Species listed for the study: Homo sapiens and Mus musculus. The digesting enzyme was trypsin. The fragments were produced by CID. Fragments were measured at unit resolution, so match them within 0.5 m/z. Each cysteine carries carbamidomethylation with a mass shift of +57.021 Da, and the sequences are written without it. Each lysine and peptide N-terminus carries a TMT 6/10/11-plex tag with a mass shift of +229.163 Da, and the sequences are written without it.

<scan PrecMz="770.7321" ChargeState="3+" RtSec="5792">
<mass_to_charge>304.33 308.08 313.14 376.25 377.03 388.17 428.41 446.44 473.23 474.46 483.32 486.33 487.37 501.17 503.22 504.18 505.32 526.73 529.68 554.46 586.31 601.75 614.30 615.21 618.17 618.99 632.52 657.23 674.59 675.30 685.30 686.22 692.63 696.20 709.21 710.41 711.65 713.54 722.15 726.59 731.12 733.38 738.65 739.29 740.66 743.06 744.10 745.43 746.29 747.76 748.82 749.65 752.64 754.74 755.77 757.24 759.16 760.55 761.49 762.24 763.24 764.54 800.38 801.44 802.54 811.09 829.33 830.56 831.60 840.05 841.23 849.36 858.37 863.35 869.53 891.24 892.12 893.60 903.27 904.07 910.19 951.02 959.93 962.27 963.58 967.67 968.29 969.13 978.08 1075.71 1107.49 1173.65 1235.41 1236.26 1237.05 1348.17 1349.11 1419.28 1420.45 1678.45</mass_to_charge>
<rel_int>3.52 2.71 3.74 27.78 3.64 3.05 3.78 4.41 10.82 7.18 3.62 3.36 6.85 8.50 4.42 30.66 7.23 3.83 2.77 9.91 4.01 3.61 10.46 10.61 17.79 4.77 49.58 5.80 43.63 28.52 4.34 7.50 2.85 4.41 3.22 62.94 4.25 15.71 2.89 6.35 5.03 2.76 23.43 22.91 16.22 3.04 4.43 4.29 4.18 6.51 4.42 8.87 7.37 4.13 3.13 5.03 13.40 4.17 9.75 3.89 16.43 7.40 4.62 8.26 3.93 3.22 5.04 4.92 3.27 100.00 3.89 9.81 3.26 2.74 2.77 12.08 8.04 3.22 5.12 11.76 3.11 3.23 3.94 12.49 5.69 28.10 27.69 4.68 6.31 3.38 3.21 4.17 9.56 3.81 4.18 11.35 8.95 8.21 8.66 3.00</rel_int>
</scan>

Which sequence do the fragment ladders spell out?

Neutral mass 2309.174 Da (precursor m/z 770.7321, 3+).

The y ions, taken from the C-terminus, build up from water plus a proton (19.018):
y1 376.25: +357.23 = K(+229.16)
y2 504.18: +127.93 = Q
y3 632.52: +128.34 = Q
y4 763.24: +130.72 = M
y5 891.24: +128.00 = Q
y6 962.27: +71.03 = A
From the final y ion to the whole peptide (MH+): 1347.91 = unidentified residues

Take a proton (1.007) as the start and read the b series from the N-terminus:
b? 615.21: +614.20 = unidentified residues
b? 686.22: +71.01 = A
b? 849.36: +163.14 = Y
b? 1107.49: +258.13 = maybe E + E
b? 1235.41: +127.92 = Q

Across the two ladders, b 1235.41 to the complement of y 962.27: 113.51 = L/I

Combined: [614.20]AY[258.13]QLAQMQQK. These steps give only the mass of each gap. I and L are not distinguished.

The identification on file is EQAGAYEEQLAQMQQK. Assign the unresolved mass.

- (tmt)-EQAG: calculated 614.323, observed 614.20
- EE: calculated 258.085, observed 258.13
Total: 2309.173 Da calculated, 2309.174 Da from the precursor.

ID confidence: 0.99
Labelled peaks: 376.25 -> y1; 504.18 -> y2; 505.32 -> y2 13C; 554.46 -> b8++; 614.30 -> y3-H2O; 615.21 -> b4; 618.17 -> b9++; 632.52 -> y3; 674.59 -> b10++; 686.22 -> b5; 710.41 -> b11++; 763.24 -> y4; 840.05 -> b13++; 849.36 -> b6; 891.24 -> y5; 892.12 -> y5 13C; 904.07 -> b14++; 962.27 -> y6; 968.29 -> b15++; 1107.49 -> b8; 1235.41 -> b9; 1236.26 -> b9 13C